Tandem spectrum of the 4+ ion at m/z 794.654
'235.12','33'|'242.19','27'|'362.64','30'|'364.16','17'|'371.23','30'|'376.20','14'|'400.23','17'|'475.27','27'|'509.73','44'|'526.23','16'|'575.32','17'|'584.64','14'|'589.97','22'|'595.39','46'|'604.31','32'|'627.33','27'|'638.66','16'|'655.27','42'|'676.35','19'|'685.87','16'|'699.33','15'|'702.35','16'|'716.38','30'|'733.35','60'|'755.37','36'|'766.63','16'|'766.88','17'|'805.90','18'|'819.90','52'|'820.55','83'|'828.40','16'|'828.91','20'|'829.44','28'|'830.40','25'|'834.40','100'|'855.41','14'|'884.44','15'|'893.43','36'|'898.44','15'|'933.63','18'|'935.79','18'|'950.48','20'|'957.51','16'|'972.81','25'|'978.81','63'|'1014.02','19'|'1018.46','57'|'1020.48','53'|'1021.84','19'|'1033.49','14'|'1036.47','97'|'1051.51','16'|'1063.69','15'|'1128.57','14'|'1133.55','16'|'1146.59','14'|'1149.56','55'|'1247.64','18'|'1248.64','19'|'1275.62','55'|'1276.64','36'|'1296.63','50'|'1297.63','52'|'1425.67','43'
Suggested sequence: IKELESSRPVETFPHEFLW[Oxidation]TEEVNSR
How sure: low, 40%
Next best: none close
Precursor neutral mass: 3174.587 Da
Peak assignments: 376.20 (y(3)); 475.27 (y(4)); 604.31 (y(5)); 733.35 (y(6)); 834.40 (y(7)); 1036.47 (y(8)); 1149.56 (y(9)); 1296.63 (y(10)); 1425.67 (y(11)); 830.40 (y(13)++); 935.79 (y(23)+++); 978.81 (y(24)+++); 242.19 (b(2)); 371.23 (b(3)); 627.33 (b(16)+++); 1014.02 (b(17)++); 676.35 (b(17)+++); 1018.46 (y(8)-H2O); 509.73 (y(8)-H2O++); 235.12 (PH internal); 364.16 (PHE internal); 1297.63 (y(10) isotope)

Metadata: In terms of species, the sample is from Dictyostelium discoideum. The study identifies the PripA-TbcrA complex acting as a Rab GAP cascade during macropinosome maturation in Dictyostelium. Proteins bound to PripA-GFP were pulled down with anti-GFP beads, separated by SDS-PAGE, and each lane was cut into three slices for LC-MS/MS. Proteolysis: trypsin. Precursors were fragmented using HCD; instrument: Q Exactive.